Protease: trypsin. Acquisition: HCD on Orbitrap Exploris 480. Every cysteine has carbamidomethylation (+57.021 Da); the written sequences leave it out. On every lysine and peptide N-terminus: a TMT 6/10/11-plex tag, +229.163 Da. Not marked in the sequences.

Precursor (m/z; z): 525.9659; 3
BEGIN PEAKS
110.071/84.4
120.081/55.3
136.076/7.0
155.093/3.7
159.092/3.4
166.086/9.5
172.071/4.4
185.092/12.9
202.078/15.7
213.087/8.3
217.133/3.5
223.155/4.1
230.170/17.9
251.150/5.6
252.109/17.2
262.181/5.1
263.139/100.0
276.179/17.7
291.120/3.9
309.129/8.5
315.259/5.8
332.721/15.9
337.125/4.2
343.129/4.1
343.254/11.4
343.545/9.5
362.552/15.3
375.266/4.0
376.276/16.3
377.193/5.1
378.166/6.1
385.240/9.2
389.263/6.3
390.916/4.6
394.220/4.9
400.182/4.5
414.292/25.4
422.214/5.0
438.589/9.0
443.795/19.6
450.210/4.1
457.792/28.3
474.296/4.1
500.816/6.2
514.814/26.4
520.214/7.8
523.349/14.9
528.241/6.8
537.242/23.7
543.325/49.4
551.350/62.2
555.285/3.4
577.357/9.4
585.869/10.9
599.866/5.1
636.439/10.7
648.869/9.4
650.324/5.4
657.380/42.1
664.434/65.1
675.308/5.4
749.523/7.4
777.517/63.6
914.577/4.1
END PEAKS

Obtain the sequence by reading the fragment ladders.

In neutral form, the 3+ precursor at m/z 525.9659 has a mass of 1574.876 Da.

Here is the y series, read from the C-terminus and starting from water plus a proton (19.018):
y1 166.086: +147.068 = F
y2 263.139: +97.053 = P
y3 378.166: +115.027 = D
Delta (MH+ - last y): 1197.72 = a stretch of undetermined residues

b ladder from the N-terminus, baseline proton = 1.007:
b1 343.254: +342.247 = L/I with the terminal +229.16
b2 414.292: +71.038 = A
b3 551.350: +137.058 = H
b4 664.434: +113.084 = L/I
b5 777.517: +113.083 = L/I
b6 914.577: +137.060 = H

From b 914.577, y 378.166 and the neutral mass: 284.15 = possibly Q + R (order not shown)

Partial sequence: LAHLLH(284.15 Da)DPF. L stands for leucine or isoleucine, which have the same mass.

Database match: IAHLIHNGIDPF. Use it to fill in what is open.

284.15 = NGI (calculated 284.148)
Total: 1574.877 Da calculated, 1574.876 Da from the precursor.

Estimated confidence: very strong, 99%
Marked peaks:
166.086 → y1 +F
263.139 → y2 +P
378.166 → y3 +D
343.254 → b1 +I
414.292 → b2 +A
551.350 → b3 +H
276.179 → b3²⁺
664.434 → b4 +L
332.721 → b4²⁺
777.517 → b5 +I
389.263 → b5²⁺
914.577 → b6 +H
457.792 → b6²⁺
514.814 → b7²⁺ +N
543.325 → b8²⁺ +G
599.866 → b9²⁺ +I
657.380 → b10²⁺ +D
648.869 → b10-NH3²⁺
315.259 → a1
636.439 → a4
749.523 → a5
172.071 → internal NG
185.092 → internal DP-CO
213.087 → internal DP
223.155 → internal HL-CO
251.150 → internal HL
252.109 → internal HN
309.129 → internal HNG
400.182 → internal NGID
422.214 → internal IHNG
110.071 → imm. H
120.081 → imm. F
230.170 → whole tag